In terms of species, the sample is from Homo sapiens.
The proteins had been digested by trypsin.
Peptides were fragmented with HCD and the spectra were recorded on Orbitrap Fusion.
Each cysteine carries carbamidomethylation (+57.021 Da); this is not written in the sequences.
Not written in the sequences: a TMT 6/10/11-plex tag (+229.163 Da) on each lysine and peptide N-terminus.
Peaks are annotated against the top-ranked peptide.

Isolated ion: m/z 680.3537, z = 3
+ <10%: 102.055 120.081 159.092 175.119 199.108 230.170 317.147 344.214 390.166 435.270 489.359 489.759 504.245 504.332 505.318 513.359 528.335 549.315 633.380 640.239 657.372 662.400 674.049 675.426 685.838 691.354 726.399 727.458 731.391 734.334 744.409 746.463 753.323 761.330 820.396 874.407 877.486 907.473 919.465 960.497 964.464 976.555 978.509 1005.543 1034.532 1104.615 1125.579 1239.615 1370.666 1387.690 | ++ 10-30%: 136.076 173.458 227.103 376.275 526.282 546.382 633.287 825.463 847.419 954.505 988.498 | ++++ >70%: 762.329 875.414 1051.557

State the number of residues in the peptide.
14 amino acid residues.

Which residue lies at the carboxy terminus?
Arginine (R).

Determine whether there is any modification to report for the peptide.
Negative.

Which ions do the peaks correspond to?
{"y1+": 175.12, "y3+": 435.27, "y4+": 549.32, "y5+": 662.40, "y6+": 825.46, "y7+": 954.51, "y8+": 1051.56, "y8++": 526.28, "b1+": 344.21, "b2+": 504.25, "b3+": 633.29, "b4+": 762.33, "b5+": 875.41, "b6+": 988.50, "y8-NH3+": 1034.53, "a4+": 734.33, "a5+": 847.42, "a6+": 960.50, "internal PE-CO": 199.11, "internal PE": 227.10, "internal PEY": 390.17, "immonium E": 102.06, "immonium F": 120.08, "immonium Y": 136.08, "tag ion": 230.17}

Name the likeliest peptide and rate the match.
NCEELIPEYLNFIR (almost certain)

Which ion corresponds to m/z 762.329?
m/z 762.329 corresponds to b4+, i.e. the first 4 residues (NCEE), charge 1+.

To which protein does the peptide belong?
Putative heat shock protein HSP 90-alpha A4 (HSP90AA4P, Q58FG1), residues 177 to 190; the same sequence is also encoded elsewhere (other genes: 1).

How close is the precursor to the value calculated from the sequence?
The deviation from the calculated m/z of 680.3538 is -0.2 ppm.

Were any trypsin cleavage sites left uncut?
None.